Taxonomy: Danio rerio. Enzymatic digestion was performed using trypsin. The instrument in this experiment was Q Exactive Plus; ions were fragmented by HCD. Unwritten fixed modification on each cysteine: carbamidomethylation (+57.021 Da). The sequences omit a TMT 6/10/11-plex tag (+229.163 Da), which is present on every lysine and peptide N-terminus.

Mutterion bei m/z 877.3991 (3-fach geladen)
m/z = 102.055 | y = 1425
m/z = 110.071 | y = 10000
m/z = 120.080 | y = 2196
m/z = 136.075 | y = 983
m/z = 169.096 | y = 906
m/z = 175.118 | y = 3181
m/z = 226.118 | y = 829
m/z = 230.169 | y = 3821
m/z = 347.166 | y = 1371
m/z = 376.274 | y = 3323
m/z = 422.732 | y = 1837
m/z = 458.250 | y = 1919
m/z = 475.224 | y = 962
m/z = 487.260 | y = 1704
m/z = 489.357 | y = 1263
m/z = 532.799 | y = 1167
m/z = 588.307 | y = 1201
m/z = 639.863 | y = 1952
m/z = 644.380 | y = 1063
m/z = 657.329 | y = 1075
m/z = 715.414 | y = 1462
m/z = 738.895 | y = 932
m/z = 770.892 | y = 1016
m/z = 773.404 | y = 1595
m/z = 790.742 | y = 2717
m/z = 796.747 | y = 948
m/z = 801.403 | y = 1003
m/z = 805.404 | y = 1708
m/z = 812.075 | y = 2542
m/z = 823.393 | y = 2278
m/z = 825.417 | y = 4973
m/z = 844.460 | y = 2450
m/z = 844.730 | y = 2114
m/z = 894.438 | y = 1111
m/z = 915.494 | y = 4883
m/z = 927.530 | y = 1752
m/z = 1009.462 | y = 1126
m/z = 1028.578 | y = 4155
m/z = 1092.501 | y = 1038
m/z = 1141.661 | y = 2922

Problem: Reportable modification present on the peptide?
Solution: The answer is yes: oxidation on M11, phosphorylation on S13 and phosphorylation on S16.

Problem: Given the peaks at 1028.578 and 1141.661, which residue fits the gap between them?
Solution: The gap amounts to 113.083; the matching residue is leucine or isoleucine (L/I) at residue mass 113.084.

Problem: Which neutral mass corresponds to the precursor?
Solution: Evaluating 3 × (m/z − 1.00728) gives 2629.175 Da.

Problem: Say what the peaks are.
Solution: y(1) = 175.12; y(3) = 347.17; y(4) = 475.22; y(5) = 588.31; b(4) = 644.38; b(5) = 715.41; b(6) = 844.46; b(7) = 915.49; b(8) = 1028.58; b(9) = 1141.66; b(10)^2+ = 639.86; b(12)^2+ = 770.89; y(6)-98 = 657.33; y(8)-98 = 825.42; b(13)-98^2+ = 805.40; precursor-98^3+ = 844.73; internal-PA = 169.10; imm E = 102.06; imm H = 110.07; intact tag = 230.17

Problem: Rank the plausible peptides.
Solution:
* TIEAAEALLHM[Oxidation]DS[Phospho]PAS[Phospho]LQGDR (0.99)

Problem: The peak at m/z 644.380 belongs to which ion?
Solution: You are looking at b(4) at m/z 644.380, which corresponds to the first 4 residues (TIEA), charge 1+.

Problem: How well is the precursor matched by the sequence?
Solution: Referenced to the computed m/z of 877.3972, the error is +2.1 ppm.

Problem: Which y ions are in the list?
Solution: y1, y3, y4 and y5.